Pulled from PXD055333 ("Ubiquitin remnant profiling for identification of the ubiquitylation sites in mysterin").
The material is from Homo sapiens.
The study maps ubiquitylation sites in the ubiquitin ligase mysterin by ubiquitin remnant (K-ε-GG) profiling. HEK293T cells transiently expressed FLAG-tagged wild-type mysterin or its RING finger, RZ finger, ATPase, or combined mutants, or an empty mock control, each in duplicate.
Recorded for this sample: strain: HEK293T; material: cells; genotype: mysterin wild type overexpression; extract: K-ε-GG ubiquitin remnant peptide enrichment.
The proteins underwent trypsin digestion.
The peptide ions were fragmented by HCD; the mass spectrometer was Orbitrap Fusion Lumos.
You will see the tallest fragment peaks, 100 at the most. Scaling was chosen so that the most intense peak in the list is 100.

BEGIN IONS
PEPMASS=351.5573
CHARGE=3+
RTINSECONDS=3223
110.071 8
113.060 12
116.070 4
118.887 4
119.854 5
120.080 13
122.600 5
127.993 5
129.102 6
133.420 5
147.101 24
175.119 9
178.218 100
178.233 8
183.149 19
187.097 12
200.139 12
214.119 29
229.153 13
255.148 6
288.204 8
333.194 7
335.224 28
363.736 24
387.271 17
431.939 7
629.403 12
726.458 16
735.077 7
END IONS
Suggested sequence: VNIPK[GG]VLR (prob. 99%)
Mods: a diglycine remnant of ubiquitin on K5
Error: -0.1 ppm
Intensity explained: 27%
Backbone bonds with an ion: 6 of 7
Precursor neutral mass: 1051.650 Da
Stretches of unproven order: V1-N2
Labelled peaks: 175.12 = y1, 214.12 = b2, 288.20 = y2, 363.74 = y5++, 387.27 = y3, 629.40 = y4, 726.46 = y5